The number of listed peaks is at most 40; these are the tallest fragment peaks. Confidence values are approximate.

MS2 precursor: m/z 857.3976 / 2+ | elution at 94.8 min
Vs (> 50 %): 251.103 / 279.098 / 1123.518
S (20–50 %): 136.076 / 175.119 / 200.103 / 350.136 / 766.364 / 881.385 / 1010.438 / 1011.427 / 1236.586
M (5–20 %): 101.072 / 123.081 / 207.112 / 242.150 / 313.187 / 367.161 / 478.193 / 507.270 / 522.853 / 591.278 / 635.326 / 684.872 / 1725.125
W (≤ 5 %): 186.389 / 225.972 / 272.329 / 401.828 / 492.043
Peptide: DYAQLLEDMQNAFR
How sure: firm, 99%
Modifications: none; Monoisotopic mass: 1712.7828 Da; Bond coverage: 10 of 13; Protein match: V-type proton ATPase catalytic subunit A (ATP6V1A, P38606); Precursor neutral mass: 1712.781 Da; Order taken from the database: D1-Y2, N11-F13
Interpreted peaks:
imm(Q)	101.072
imm(Y)	136.076
y1	175.119
internal AQ	200.103
internal QL	242.150
a2	251.103
b2	279.098
internal AQL	313.187
b3	350.136
b4	478.193
y4	507.270
b5	591.278
y5	635.326
y6	766.364
y7	881.385
y8	1010.438
y9	1123.518

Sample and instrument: Species of origin: Homo sapiens. Recorded for this sample: material: primary macrophages; treatment: influenza A virus infection (H3N2 Udorn); time: 6 h; extract: phosphopeptide enrichment (iron affinity); method: Q Exactive positive DDA top10 HCD, 110 min gradient. Fragmented using HCD.